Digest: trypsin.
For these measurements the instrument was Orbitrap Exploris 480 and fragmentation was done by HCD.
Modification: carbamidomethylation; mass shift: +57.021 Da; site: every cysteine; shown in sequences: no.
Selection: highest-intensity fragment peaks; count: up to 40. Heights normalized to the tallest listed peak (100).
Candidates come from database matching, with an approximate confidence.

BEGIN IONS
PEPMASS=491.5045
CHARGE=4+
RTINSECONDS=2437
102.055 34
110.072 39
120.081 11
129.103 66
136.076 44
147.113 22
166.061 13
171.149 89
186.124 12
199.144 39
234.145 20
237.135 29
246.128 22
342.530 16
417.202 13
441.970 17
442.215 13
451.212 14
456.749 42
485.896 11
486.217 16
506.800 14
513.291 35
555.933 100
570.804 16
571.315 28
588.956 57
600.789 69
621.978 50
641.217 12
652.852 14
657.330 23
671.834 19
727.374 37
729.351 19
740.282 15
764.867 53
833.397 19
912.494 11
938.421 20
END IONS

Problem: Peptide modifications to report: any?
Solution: No.

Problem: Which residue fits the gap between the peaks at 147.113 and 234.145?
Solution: Subtraction gives 87.032, which matches the residue mass of serine (S) (87.032).

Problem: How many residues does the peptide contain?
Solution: Number of residues: 19.

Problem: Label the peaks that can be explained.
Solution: 102.055 is immonium E | 110.072 is immonium H | 129.103 is y1-H2O | 147.113 is y1 | 171.149 is a2 | 186.124 is int(GK) | 199.144 is b2 | 234.145 is y2 | 237.135 is int(VH) | 342.530 is y10 3+ | 417.202 is y16 4+ | 441.970 is y17 4+ | 456.749 is y9 2+ | 513.291 is y10 2+ | 555.933 is y16 3+ | 570.804 is y11 2+ | 588.956 is y17 3+ | 621.978 is y18 3+ | 671.834 is y13 2+ | 727.374 is y7 | 729.351 is y14 2+ | 764.867 is y15 2+ | 833.397 is y16 2+ | 912.494 is y9 | 938.421 is b9

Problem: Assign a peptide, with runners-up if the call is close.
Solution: VVVHADSDDLGKGGHELSK (secure)